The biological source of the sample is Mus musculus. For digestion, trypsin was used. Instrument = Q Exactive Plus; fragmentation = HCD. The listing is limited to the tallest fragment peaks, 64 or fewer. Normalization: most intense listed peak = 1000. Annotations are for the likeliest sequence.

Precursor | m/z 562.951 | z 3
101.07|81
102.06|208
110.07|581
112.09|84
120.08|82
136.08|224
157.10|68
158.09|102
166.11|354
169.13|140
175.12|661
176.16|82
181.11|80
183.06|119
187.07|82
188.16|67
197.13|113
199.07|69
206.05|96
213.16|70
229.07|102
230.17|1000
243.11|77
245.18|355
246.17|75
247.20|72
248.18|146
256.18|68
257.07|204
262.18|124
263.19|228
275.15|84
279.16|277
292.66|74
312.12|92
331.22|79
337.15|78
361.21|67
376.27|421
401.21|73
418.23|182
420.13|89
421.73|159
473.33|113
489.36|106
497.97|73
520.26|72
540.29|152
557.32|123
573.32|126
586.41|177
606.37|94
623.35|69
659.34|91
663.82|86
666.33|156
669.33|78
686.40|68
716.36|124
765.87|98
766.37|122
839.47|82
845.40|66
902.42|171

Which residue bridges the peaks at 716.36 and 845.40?
Delta = 129.04; match: glutamate (E) (residue mass 129.04).

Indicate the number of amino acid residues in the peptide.
14 amino acid residues.

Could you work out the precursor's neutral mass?
That works out to 1685.831 Da: (m/z − 1.00728) × 3.

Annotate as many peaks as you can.
175.12 = y1 | 331.22 = y2 | 166.11 = y2(2+) | 557.32 = y4 | 279.16 = y4(2+) | 421.73 = y7(2+) | 663.82 = y13(2+) | 361.21 = b1 | 418.23 = b2 | 659.34 = b5 | 716.36 = b6 | 845.40 = b7 | 902.42 = b8 | 158.09 = y1-17 | 540.29 = y4-17 | 669.33 = y5-17 | 102.06 = Imm-E | 112.09 = Imm-R-17 | 230.17 = intact tag

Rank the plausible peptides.
[TMT6plex]-MGPSGGEGVEPERR
Estimated confidence: 0.99

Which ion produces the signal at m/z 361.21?
m/z 361.21 is identified as b1, representing the first residue (M), charge 1+.

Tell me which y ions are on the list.
y1, y2, y4, y7 and y13.

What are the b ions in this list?
b1, b2, b5, b6, b7 and b8.

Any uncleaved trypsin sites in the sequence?
1: after R13.